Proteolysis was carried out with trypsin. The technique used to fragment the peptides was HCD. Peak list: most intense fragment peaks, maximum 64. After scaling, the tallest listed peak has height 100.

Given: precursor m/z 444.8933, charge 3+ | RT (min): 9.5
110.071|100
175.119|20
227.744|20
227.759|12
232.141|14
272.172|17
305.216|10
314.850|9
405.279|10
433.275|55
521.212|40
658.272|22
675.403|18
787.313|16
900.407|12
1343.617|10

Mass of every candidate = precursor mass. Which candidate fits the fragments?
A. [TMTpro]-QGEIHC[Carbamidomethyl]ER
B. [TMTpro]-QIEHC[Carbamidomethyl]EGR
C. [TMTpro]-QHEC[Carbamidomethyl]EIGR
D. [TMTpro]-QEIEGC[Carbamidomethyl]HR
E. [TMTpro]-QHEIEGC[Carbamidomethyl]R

Candidate B.

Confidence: confident
Fragment matches: 110.07: Imm-H | 175.12: y1 | 232.14: y2 | 305.22: cleaved tag | 405.28: a1 | 433.28: b1 | 521.21: y4 | 658.27: y5 | 675.40: b3 | 787.31: y6 | 900.41: y7